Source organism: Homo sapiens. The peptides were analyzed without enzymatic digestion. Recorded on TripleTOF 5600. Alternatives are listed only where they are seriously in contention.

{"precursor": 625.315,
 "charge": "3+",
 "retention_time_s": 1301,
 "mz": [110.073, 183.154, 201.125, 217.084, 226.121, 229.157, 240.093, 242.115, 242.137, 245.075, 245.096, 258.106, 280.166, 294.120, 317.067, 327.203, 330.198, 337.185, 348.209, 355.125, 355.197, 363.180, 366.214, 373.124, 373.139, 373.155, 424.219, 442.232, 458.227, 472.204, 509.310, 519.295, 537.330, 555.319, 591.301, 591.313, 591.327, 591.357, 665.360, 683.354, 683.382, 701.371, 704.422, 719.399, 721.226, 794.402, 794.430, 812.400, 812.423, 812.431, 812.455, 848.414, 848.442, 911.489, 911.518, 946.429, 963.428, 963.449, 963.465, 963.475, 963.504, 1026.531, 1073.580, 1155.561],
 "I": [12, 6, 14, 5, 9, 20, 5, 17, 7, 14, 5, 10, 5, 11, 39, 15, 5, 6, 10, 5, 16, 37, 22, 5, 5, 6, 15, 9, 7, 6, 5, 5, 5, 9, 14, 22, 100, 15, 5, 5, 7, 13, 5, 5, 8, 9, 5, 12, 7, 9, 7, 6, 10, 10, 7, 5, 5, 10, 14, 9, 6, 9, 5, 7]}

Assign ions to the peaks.
229.157 [y2], 366.214 [y3], 591.327 [y5], 719.399 [y6], 848.414 [y7], 963.449 [y8], 242.115 [b3], 355.197 [b4], 442.232 [b5], 555.319 [b6], 683.382 [b7], 812.423 [b8], 911.489 [b9], 1026.531 [b10], 1155.561 [b11], 946.429 [y8-NH3], 337.185 [b4-H2O], 424.219 [b5-H2O], 665.360 [b7-H2O], 794.402 [b8-H2O], 327.203 [a4], 201.125 [int(LS)], 226.121 [int(QP)], 355.125 [int(DEQ-H2O)], 363.180 [int(PQH)], 373.139 [int(DEQ)], 458.227 [int(SLQE)], 472.204 [int(QEVD)], 110.073 [imm(H)]

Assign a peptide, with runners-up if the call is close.
#1 SGPLSLQEVDEQPQHPL (confidence 0.99)

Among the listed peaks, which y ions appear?
y2, y3, y5, y6, y7 and y8.

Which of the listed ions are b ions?
b3, b4, b5, b6, b7, b8, b9, b10 and b11.

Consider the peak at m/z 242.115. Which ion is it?
Ion b3 is the peak at m/z 242.115: the first 3 residues (SGP), charge 1+.